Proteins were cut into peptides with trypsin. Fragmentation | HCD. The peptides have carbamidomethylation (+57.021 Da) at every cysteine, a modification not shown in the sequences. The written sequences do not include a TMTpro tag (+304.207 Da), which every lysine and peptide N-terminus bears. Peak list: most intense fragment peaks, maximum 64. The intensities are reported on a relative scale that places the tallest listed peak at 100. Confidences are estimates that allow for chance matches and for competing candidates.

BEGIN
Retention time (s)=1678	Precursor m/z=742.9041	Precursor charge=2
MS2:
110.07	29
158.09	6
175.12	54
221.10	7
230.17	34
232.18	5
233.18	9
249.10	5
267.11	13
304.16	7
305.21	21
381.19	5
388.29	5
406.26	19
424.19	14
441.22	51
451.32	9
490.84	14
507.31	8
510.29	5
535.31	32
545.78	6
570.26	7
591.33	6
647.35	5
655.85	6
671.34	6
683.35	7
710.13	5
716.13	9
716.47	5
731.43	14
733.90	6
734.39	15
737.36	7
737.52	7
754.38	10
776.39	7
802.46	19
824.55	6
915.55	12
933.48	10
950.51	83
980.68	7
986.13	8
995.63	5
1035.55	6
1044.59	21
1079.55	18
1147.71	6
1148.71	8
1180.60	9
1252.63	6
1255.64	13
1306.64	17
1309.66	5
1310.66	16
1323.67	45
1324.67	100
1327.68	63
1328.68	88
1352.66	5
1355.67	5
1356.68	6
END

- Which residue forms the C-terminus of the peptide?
  It is arginine (R).

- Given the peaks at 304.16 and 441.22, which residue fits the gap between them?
  The match is histidine (H): gap 137.06, residue mass 137.06.

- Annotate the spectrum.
  * 175.12 = y(1) +R
* 304.16 = y(2) +E
* 441.22 = y(3) +H
* 570.26 = y(4) +E
* 683.35 = y(5) +L
* 754.38 = y(6) +A
* 950.51 = y(8) +PV
* 1079.55 = y(9) +E
* 406.26 = b(1) +T
* 535.31 = b(2) +E
* 731.43 = b(4) +PV
* 802.46 = b(5) +A
* 915.55 = b(6) +L
* 1044.59 = b(7) +E
* 591.33 = b(8)(2+) +H
* 655.85 = b(9)(2+) +E
* 158.09 = y(1)-17
* 424.19 = y(3)-17
* 737.36 = y(6)-17
* 933.48 = y(8)-17
* 507.31 = a(2)
* 733.90 = prec-18(2+)
* 734.39 = prec-17(2+)
* 249.10 = int. EH-18
* 267.11 = int. EH
* 510.29 = int. PVALE
* 647.35 = int. PVALEH
* 110.07 = Imm-H
* 305.21 = intact tag

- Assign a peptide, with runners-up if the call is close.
  #1 TEPVALEHER (99%)

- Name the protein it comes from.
  Lysophosphatidylserine lipase ABHD12 (ABHD12, Q8N2K0, Homo sapiens), residues 5 to 14.

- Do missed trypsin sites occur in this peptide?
  No site was missed.

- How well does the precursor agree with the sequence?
  The computed m/z is 742.9050; the error is therefore -1.3 ppm.